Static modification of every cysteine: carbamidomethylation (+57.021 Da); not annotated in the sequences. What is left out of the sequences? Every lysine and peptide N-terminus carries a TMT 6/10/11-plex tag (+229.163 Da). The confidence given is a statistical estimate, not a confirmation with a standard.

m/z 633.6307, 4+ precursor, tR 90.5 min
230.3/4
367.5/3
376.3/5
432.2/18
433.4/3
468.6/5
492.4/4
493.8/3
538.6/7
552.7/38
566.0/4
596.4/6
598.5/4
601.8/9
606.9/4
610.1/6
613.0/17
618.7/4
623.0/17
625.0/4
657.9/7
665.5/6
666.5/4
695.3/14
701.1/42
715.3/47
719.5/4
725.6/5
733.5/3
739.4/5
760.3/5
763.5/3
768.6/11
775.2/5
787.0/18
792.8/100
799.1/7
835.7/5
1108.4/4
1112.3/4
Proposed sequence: SDQWKPLNLEEKK
Chance of being right: 0.99
Not ruled out: none found
Formula: C104[13C]16H195N23[15N]4O31 | Monoisotopic mass: 2530.4930 Da | Precursor error: +0.3 ppm | Share of listed intensity explained: 40% | Protein match: Eukaryotic translation initiation factor 4 gamma 1 (EIF4G1, Q04637) | Location: 598-610 | Species: Homo sapiens
Marked peaks:
230.3/4 [?]
367.5/3 [y2++]
376.3/5 [y1+]
432.2/18 [b2+]
433.4/3 [b2+ M+1]
468.6/5 [?]
492.4/4 [?]
493.8/3 [?]
538.6/7 [?]
552.7/38 [b5++ or y5++]
566.0/4 [?]
596.4/6 [?]
598.5/4 [?]
601.8/9 [y6-NH3++]
606.9/4 [?]
610.1/6 [y6++]
613.0/17 [?]
618.7/4 [?]
623.0/17 [?]
625.0/4 [?]
657.9/7 [?]
665.5/6 [?]
666.5/4 [?]
695.3/14 [?]
701.1/42 [y11+++]
715.3/47 [y8++]
719.5/4 [?]
725.6/5 [?]
733.5/3 [y2+]
739.4/5 [?]
760.3/5 [?]
763.5/3 [?]
768.6/11 [?]
775.2/5 [?]
787.0/18 [?]
792.8/100 [?]
799.1/7 [?]
835.7/5 [b10++]
1108.4/4 [y12++]
1112.3/4 [?]

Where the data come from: Biological source: Homo sapiens. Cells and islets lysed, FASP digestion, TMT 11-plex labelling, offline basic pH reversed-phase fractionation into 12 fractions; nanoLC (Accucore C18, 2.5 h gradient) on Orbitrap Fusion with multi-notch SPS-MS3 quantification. The sample: run type: fraction series; material: hiPSC-derived pancreatic endocrine cells and adult pancreatic islets (mixed in TMT pool); extract: basic pH reversed-phase peptide fraction. Proteins were cut into peptides with trypsin. These are CID spectra acquired on Orbitrap Fusion. Fragment tolerance: 0.5 m/z.